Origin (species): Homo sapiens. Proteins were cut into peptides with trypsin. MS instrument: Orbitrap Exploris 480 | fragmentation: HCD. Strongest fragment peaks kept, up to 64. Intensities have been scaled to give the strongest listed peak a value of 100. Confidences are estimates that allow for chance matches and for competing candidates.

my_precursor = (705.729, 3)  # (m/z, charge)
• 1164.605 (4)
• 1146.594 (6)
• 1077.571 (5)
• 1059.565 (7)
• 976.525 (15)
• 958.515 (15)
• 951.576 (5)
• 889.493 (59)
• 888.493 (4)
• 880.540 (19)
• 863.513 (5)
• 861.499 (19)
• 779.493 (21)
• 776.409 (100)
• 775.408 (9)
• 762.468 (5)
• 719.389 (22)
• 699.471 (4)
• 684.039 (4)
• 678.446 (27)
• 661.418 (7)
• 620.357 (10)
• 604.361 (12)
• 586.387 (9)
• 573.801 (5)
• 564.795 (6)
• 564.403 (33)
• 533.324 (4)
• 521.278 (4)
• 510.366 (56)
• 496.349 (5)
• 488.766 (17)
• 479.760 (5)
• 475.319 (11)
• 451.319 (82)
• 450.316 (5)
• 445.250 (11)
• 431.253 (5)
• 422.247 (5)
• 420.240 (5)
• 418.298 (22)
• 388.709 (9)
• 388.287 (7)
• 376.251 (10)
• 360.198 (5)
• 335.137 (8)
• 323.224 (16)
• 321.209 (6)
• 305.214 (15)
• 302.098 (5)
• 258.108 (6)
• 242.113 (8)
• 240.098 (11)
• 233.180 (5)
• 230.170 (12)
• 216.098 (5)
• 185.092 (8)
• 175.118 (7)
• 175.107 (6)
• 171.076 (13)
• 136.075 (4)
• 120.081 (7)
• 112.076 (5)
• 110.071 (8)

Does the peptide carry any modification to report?
Yes: a TMTpro tag on the N-terminus, deamidation on Q3 and a TMTpro tag on K15.

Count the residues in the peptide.
15 amino acid residues.

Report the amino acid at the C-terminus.
K, lysine.

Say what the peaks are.
451.32: y1 +K[+304.2071], 564.40: y2 +L, 678.45: y3 +N, 779.49: y4 +T, 880.54: y5 +T, 951.58: y6 +A, 418.30: b1 +[+304.2071]-I, 475.32: b2 +G, 604.36: b3 +Q[+0.9840], 719.39: b4 +D, 776.41: b5 +G, 889.49: b6 +I, 976.53: b7 +S, 1077.57: b8 +T, 1164.61: b9 +S, 661.42: y3-17, 762.47: y4-17, 863.51: y5-17, 958.52: b7-18, 1059.57: b8-18, 1146.59: b9-18, 861.50: a6, 216.10: int. TN, 302.10: int. GQ[+0.9840]D, 305.21: tag ion

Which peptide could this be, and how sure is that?
[+304.2071]-IGQ[+0.9840]DGISTSATTNLK[+304.2071] (99%)

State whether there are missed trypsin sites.
Zero.